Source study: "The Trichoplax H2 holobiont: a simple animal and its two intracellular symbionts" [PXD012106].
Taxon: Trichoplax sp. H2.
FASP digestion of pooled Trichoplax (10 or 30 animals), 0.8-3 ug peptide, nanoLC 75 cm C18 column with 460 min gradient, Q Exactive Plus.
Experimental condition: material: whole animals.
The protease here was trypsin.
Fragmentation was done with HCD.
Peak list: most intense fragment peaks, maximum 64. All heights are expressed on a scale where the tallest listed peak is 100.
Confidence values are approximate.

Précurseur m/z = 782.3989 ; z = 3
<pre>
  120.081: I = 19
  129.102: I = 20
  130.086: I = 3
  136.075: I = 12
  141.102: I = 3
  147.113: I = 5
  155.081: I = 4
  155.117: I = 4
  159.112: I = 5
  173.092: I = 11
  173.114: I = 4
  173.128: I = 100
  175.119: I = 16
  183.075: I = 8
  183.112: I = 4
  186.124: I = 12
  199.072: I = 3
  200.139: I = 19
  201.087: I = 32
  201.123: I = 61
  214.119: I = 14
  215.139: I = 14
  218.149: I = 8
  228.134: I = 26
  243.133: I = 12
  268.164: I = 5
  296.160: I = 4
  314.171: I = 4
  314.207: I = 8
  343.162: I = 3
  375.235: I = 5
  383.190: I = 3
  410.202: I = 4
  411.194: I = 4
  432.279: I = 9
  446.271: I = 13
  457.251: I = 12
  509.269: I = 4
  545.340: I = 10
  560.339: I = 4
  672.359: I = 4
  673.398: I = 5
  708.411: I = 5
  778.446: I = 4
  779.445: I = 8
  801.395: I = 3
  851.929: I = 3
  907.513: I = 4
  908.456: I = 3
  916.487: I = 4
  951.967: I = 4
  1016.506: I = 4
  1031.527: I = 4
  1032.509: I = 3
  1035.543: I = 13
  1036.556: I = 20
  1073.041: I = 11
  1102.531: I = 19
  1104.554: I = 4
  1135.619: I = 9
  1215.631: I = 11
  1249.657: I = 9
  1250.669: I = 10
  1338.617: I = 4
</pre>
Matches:
1. TVLESLDDEKLADNEQVASLR | very high, 99%
Mods: none | Molecular formula: C98H165N27O39 | Matched intensity: 50% | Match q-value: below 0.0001 | Protein match: MAGUK p55 subfamily member 2 (TRIADDRAFT_63748, B3RRY4)
Explained peaks: 173.128 -> a2, 175.119 -> y1, 183.112 -> b2-18, 200.139 -> int QV-28, 201.123 -> b2, 215.139 -> int LE-28, 228.134 -> int QV, 243.133 -> int LE, 314.207 -> b3, 375.235 -> y3, 446.271 -> y4, 545.340 -> y5, 672.359 -> y12(2+), 673.398 -> y6, 851.929 -> y15(2+), 908.456 -> y16(2+), 916.487 -> y8, 951.967 -> y17(2+), 1016.506 -> y18(2+), 1031.527 -> y9, 1073.041 -> y19(2+), 1215.631 -> y11
Probable co-eluting peptide: EAINVEQAFQTIAK (2+), giving 147.113 -> y1, 201.087 -> b2, 218.149 -> y2, 314.171 -> b3, 432.279 -> y4, 560.339 -> y5, 778.446 -> y7, 1035.543 -> y9